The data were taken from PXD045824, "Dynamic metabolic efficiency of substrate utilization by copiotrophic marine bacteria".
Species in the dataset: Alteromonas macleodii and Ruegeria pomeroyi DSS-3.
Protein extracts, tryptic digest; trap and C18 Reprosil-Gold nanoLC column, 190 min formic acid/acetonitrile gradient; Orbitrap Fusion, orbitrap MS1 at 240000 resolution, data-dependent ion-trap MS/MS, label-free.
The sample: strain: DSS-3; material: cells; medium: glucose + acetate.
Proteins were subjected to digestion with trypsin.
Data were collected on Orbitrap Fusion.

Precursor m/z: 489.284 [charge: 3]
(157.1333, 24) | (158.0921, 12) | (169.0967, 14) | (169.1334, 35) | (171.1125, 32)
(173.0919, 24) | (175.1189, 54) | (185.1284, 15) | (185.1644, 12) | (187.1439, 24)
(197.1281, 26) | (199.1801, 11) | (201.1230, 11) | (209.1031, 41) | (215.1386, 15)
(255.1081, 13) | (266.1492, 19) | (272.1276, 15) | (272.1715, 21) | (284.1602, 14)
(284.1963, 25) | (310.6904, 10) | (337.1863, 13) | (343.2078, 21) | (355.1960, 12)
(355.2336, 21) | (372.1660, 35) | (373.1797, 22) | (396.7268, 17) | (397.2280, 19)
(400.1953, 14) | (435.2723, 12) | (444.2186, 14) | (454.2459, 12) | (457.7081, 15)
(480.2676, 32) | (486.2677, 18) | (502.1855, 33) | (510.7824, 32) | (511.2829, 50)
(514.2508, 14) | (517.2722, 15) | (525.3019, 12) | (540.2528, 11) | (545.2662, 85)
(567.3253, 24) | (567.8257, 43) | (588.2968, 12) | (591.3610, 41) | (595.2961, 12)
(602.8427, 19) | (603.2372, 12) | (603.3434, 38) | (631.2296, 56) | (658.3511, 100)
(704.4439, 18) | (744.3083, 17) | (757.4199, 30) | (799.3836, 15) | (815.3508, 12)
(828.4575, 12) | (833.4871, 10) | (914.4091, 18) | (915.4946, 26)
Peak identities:
- 173.09: y2 +PG
- 444.22: y4 +RD
- 545.27: y5 +T
- 658.35: y6 +L
- 757.42: y7 +V
- 828.46: y8 +A
- 915.49: y9 +S
- 171.11: b2 +VA
- 284.20: b3 +L
- 355.23: b4 +A
- 266.15: int. PVS-H2O
- 284.16: int. PVS
- 355.20: int. APVS
- 373.18: int. TRD
- 486.27: int. LTRD
Interpretation: VALAPVSAVLTRDPG (prob. 99%)
Formula: C65H112N18O20
Monoisotopic mass: 1464.8300 Da
Cleavages seen: 10 of 14
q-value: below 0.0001
Protein's organism: Ruegeria pomeroyi
Residues the ladder does not order: V1-A2, P5-V6, R12-D13, P14-G15
Looks chimeric with: AHYPAATTLLDGFDHAPR, charge 4, m/z 488.99; its peaks: y1 175.12, b2 209.10, y2 272.17, y3 343.21, b3 372.17, y4 480.27, b5 540.25, y5 595.30, y7 799.38, y8 914.41